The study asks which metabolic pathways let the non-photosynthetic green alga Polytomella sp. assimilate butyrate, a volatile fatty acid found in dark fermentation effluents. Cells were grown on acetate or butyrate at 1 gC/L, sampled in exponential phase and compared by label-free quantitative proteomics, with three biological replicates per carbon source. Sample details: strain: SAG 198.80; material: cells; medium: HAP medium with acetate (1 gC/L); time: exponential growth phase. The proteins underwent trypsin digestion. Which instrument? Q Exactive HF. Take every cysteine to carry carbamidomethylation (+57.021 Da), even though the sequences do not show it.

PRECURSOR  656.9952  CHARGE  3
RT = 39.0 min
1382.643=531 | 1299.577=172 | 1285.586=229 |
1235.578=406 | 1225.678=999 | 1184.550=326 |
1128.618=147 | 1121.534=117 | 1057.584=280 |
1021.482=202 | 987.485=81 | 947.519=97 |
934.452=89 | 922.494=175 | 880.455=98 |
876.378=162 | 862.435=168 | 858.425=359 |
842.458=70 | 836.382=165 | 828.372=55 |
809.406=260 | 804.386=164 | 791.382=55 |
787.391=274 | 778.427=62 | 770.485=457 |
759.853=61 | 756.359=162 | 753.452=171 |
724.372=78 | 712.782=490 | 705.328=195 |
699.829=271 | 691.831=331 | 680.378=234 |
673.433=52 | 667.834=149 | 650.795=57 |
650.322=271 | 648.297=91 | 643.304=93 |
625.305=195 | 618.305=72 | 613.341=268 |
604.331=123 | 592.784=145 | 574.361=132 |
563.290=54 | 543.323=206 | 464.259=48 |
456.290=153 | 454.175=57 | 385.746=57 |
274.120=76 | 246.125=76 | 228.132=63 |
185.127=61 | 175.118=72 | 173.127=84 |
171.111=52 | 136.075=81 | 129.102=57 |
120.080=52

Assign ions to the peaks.
m/z 175.12: y1+ +R
m/z 456.29: y4+ +PLA
m/z 543.32: y5+ +S
m/z 680.38: y6+ +H
m/z 809.41: y7+ +E
m/z 922.49: y8+ +L
m/z 1184.55: y10+ +DM[Oxidation]
m/z 592.78: y10++
m/z 1299.58: y11+ +D
m/z 699.83: y12++ +V
m/z 756.36: y13++ +L
m/z 836.38: y14++ +C
m/z 185.13: b2+ +IA
m/z 862.44: b15++
m/z 667.83: y12-CH4SO++
m/z 724.37: y13-CH4SO++
m/z 804.39: y14-CH4SO++

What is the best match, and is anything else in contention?
IAICLVDDM[Oxidation]LEHSPLAR
Confidence in the match: very high
Other contenders: n/a

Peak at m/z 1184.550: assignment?
The m/z 1184.550 peak is y10+, meaning the last 10 residues (DMLEHSPLAR), charge 1+.

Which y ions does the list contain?
y1, y4, y5, y6, y7, y8, y10, y11, y12, y13 and y14.

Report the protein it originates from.
TOG domain-containing protein (PPAR00522_LOCUS16125, A0A7S0VCH6, Polytomella parva), residues 909 to 925.